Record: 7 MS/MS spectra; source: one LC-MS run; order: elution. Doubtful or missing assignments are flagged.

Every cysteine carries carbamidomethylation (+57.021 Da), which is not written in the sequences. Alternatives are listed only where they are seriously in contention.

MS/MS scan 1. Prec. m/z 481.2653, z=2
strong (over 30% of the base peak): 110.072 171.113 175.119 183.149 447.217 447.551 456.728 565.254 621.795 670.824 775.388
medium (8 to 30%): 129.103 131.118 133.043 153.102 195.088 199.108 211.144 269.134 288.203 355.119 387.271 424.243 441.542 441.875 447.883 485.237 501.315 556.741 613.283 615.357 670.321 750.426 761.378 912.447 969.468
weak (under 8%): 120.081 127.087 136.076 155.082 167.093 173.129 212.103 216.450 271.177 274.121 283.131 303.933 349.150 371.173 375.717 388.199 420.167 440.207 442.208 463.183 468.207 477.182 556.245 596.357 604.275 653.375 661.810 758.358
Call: GGPPGPPINR, probable, 85%; anything else, outside chance, 15%
Mods: none; Molecular formula: C42H68N14O12; Protein's organism: Mus musculus
Peak labels:
y1 175.119
y8++ 424.243
y7 750.426
y7++ 375.717
y6 653.375
y5 596.357
b3 212.103
Apparently also in the isolation window: TPLCGHCNNVIR (3+), giving b2 199.108, y2 288.203, y3 387.271, y4 501.315, y5 615.357, y6 775.388, y7 912.447, y8 969.468

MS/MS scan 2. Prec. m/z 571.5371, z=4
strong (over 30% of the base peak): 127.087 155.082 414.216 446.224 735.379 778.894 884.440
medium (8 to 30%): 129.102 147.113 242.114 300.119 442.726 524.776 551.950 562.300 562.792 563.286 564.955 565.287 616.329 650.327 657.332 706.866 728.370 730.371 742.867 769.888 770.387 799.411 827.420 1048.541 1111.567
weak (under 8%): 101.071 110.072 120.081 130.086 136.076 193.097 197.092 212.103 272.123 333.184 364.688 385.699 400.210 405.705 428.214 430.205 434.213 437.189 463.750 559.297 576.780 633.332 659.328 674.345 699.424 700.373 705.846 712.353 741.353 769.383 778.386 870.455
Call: RGSELGGAAGQGGHPPGYTSLASR, probable, 90%
Mods: none; Molecular formula: C95H151N33O33; Protein's organism: Mus musculus
Peak labels:
b8 728.370
y15++ 742.867
b7 657.332
y10 1048.541
y10++ 524.776
y13++ 650.327
y16-H2O++ iso1 769.888
b9 799.411
y16++ 778.386
imm Y 136.076
b4 430.205
a8 700.373
y16-H2O++ 769.383
y14-NH3++ 705.846
b8++ 364.688
imm H 110.072
imm Q 101.071
b9++ 400.210

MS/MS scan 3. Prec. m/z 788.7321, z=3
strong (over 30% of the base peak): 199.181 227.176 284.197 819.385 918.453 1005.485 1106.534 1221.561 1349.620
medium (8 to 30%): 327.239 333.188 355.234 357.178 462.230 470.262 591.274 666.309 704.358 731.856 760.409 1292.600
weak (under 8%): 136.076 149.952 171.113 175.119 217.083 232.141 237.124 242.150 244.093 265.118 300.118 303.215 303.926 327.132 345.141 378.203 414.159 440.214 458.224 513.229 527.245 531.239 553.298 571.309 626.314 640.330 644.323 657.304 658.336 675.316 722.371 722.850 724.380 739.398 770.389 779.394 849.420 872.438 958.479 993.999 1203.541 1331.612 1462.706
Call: TYLAPAHVGSGAYGAVCSAIDKR, probable, 90%
Mods: only the fixed ones; Molecular formula: C103H162N30O32S; Protein's organism: Mus musculus
Peak labels:
y19++ 958.479
a2 237.124
b2 265.118
b3 378.203
y1 175.119
y2 303.215
y7 849.420
y20++ 993.999
imm Y 136.076
Apparently also in the isolation window: ILGADTSVDLEETGR (2+), giving b2 227.176, y2 232.141, b3 284.197, y3 333.188, b4 355.234, y4 462.230, b5 470.262, b6 571.309, y5 591.274, y6 704.358, y7 819.385, b9 872.438, y8 918.453, y9 1005.485, y10 1106.534, y11 1221.561, y12 1292.600, y13 1349.620, y14 1462.706

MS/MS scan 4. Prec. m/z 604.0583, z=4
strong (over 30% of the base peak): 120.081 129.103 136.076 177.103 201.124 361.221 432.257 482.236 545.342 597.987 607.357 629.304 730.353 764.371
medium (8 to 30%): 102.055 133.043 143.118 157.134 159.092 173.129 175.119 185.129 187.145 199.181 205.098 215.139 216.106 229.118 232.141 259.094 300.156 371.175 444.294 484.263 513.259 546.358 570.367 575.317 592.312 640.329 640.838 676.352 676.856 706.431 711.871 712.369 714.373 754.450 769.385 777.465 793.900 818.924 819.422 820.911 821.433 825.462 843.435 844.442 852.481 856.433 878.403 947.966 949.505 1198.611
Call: DLAFKENQMKEYEELLASVR, probable, 90%
Mods: none; Molecular formula: C106H169N27O35S; Protein's organism: Mus musculus
Peak labels:
y4 432.257
a2 201.124
imm F 120.081
y5 545.342
imm Y 136.076
y3 361.221
b2 229.118
imm E 102.055
y1 175.119
b3 300.156
b14++ 878.403
b5 575.317
Apparently also in the isolation window: CPLLKPWALTFSYGR (3+), giving y2 232.141, b3 371.175, y4 482.236, b4 484.263, y5 629.304, y6 730.353, y7 843.435

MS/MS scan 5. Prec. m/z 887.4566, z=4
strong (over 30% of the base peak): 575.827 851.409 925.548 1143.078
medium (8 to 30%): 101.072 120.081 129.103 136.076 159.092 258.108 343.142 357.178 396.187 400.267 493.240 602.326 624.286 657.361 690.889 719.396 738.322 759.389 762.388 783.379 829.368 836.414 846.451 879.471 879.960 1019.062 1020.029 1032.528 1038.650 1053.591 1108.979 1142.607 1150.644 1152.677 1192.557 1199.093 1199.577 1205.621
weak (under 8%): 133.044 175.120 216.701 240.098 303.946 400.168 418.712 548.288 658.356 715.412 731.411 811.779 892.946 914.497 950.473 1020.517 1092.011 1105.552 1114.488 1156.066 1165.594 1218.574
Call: RSIQFVDWCPTGFKVGINYQPPTVVPGGDLAK, uncertain, 60%; anything else, uncertain, 40%
Peak labels:
y12++ 575.827
imm Y 136.076
y12 1150.644
imm F 120.081
y7 657.361
y1-H2O 129.103
b20++ 1199.093
b7 846.451
b9 1192.557
imm W 159.092
b8 1032.528
int GDLA 357.178
y11 1053.591
imm Q 101.072
b6 731.411
imm C(cam) 133.044

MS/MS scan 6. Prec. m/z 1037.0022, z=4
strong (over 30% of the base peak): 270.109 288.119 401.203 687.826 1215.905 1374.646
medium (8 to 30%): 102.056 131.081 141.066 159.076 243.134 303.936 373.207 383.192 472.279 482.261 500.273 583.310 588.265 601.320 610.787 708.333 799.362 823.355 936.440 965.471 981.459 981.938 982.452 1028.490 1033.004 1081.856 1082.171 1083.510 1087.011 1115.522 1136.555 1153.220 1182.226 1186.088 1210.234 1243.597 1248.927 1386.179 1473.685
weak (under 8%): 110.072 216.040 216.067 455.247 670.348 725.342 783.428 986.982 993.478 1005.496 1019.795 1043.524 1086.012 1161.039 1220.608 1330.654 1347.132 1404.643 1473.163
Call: GTELVTSLTSVLHDDKEFPNPEVFDPGHFLDENGNFK, probable, 90%
Mods: none; Molecular formula: C186H274N46O62; Protein's organism: Mus musculus
Peak labels:
y12++ 687.826
y32+++ 1215.905
b3 288.119
b4 401.203
b3-H2O 270.109
y12 1374.646
y33+++ 1248.927
b5 500.273
y19++ 1087.011
y31+++ 1182.226
b2 159.076
y17++ 981.459
b2-H2O 141.066
y29+++ 1115.522
a5 472.279
b25++ 1386.179
b5-H2O 482.261
y9 1083.510
a4 373.207
y6 708.333
y10++ 610.787
int EL 243.134
y30+++ 1153.220
y8 936.440
b4-H2O 383.192
imm E 102.056
int PEVFD 588.265
a2 131.081
b6 601.320
y28+++ 1081.856
b6-H2O 583.310
y7 823.355
b18++ 986.982
imm H 110.072
y26+++ 1019.795
b7-H2O 670.348
b8-H2O 783.428

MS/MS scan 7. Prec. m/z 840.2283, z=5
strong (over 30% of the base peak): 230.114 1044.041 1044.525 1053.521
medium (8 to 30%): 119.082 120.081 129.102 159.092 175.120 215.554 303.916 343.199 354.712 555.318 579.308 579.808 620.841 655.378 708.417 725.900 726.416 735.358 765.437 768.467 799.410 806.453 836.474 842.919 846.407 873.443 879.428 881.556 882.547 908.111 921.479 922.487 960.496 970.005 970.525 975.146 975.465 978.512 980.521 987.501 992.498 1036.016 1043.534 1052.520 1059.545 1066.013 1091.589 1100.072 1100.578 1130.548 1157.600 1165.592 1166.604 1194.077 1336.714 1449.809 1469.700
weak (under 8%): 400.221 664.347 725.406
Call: KYSVWIGGSILASLSTFQQM[Oxidation]WISKPEYDEAGPSIVHR, probable, 90%
Mods: oxidation on M20; Molecular formula: C192H290N48O56S; Protein's organism: Mus musculus
Peak labels:
y13++ 735.358
b10 1091.589
y7 765.437
y23+++ 908.111
y6 708.417
y15++ 842.919
b9 978.512
b9-H2O 960.496
y17++ 992.498
imm W 159.092
y8 836.474
y6++ 354.712
y14++ 799.410
imm F 120.081
y1 175.120
y13 1469.700
y18++ 1066.013
y20++ 1194.077
b5 664.347
Apparently also in the isolation window: VADKIQLINNMLDKVNEM[Oxidation]IIGGGM[Oxidation]AFTFLK (4+), giving b6 655.378, y6 726.416, b7 768.467, y9 987.501, y10 1044.525, y11 1157.600

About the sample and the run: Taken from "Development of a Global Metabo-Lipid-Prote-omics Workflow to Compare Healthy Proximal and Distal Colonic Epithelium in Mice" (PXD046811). The sample was obtained from Mus musculus. The sample: genotype: wild type; health: healthy. Cleaved with trypsin. Spectra were recorded on Q Exactive HF-X using HCD fragmentation.